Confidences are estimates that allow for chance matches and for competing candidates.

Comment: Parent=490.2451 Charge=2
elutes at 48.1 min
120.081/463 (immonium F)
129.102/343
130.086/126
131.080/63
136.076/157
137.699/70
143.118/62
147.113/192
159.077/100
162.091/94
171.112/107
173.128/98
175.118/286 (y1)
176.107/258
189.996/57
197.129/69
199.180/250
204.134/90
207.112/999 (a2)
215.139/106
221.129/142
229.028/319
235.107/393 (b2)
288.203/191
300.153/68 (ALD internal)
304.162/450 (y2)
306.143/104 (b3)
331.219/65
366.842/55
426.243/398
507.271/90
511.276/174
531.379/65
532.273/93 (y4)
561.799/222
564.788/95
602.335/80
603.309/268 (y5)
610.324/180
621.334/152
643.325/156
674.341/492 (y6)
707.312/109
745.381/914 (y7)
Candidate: SFAAALDER (very high)
PTMs: none; Formula: C42H66N12O15; Matched intensity: 49%; Protein: Kalirin (KALRN, O60229); Precursor neutral mass: 978.476 Da; Order taken from the database: S1-F2, L6-D7

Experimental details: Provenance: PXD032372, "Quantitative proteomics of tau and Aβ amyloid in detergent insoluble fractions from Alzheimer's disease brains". The sample was prepared from Homo sapiens. Sarkosyl-insoluble pellets from frontal cortex of Alzheimer's disease brains were analysed by quantitative proteomics to measure amyloid-beta and tau peptides and their modifications. All runs are from AD brains; there is no control group. Sample details: material: frontal cortex; clinical group: Alzheimer's disease. Cleavage enzyme: trypsin. Spectra were recorded on Orbitrap Eclipse using HCD fragmentation.